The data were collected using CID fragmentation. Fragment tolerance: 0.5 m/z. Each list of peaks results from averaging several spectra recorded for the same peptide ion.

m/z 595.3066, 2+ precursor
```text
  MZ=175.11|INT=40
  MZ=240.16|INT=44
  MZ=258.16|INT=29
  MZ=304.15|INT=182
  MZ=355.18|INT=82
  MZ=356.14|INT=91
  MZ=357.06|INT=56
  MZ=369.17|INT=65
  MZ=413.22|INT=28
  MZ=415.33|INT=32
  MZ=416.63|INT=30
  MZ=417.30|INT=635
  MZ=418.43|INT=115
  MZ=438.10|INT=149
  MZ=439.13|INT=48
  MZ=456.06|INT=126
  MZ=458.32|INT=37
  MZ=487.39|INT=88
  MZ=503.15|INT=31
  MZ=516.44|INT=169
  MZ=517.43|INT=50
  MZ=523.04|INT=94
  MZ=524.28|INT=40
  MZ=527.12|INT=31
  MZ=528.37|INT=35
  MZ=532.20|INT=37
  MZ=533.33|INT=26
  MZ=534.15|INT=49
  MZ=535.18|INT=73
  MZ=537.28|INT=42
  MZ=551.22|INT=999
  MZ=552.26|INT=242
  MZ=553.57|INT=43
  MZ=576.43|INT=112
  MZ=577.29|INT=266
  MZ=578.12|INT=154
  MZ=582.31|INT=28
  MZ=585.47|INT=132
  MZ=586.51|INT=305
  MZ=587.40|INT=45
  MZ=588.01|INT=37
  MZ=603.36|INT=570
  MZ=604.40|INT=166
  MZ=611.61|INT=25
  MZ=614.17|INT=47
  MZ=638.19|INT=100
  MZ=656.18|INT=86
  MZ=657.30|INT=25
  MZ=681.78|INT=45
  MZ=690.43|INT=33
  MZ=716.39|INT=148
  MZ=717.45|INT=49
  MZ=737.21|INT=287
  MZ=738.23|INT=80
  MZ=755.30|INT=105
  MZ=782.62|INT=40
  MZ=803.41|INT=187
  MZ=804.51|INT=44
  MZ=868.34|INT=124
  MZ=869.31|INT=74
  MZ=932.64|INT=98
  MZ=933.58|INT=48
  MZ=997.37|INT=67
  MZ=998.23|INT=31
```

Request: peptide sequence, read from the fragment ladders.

The neutral mass calculated from the precursor m/z 595.3066 and charge 2+ is 1188.599 Da.

y fragments, read from the C-terminus, starting with one water and one proton (19.018):
y1 175.11: +156.09 = R
y2 304.15: +129.04 = E
y3 417.30: +113.15 = L/I
y4 516.44: +99.14 = V
y5 603.36: +86.92 = S
y6 716.39: +113.03 = L/I
y7 803.41: +87.02 = S
y8 932.64: +129.23 = E
Difference between MH+ and the last y ion: 256.97 = tentatively A + W, or E + K/Q, or R + T, order unknown

These steps get as far as [gap 256.97]ESLSVLER, leaving the gaps open. I and L are not distinguished.

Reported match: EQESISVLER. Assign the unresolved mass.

EQ weighs 257.101, for the gap of 256.97.
Calculated mass 1188.599 Da; observed 1188.599 Da.

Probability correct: 99%
Peak identities:
ion	m/z
y(3)	417.30
y(5)	603.36
prec-H2O²⁺	586.51
y(7)	803.41
y(2)	304.15
y(4)	516.44
y(5)+i	604.40
y(6)	716.39
b(4)-H2O	456.06
b(8)-H2O	868.34
y(3)+i	418.43
b(7)-H2O	755.30
y(8)	932.64
b(6)-H2O	656.18
b(9)-H2O	997.37
b(3)-H2O	369.17
y(4)+i	517.43
y(6)+i	717.45
y(8)+i	933.58
b(2)-H2O	240.16
y(7)+i	804.51
y(1)	175.11
b(9)-H2O+i	998.23
b(2)	258.16